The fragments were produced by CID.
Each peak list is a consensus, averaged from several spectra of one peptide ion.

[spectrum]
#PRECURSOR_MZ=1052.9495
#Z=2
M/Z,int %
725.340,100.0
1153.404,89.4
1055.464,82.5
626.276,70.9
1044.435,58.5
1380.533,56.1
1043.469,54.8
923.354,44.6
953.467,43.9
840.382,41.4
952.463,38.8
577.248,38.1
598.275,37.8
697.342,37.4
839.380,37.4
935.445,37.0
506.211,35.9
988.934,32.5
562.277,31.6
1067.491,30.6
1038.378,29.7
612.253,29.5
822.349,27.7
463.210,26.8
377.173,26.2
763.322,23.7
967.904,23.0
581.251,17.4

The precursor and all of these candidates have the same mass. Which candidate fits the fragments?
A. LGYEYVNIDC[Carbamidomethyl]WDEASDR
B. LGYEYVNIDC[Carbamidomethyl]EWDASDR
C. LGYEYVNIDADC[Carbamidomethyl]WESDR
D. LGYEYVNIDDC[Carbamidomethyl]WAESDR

It's D: LGYEYVNIDDC[Carbamidomethyl]WAESDR. Series b and y, matched ions: 12 for A, 11 for B, 12 for C and 14 for D.

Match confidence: very high
What each peak is: 377.173 = y3; 506.211 = y4; 577.248 = y5; 763.322 = y6; 923.354 = y7; 1038.378 = y8; 1153.404 = y9; 1380.533 = y11; 463.210 = b4; 626.276 = b5; 725.340 = b6; 839.380 = b7; 952.463 = b8; 1067.491 = b9; 822.349 = b7-NH3; 935.445 = b8-NH3; 598.275 = a5; 697.342 = a6; 953.467 = b8 isotope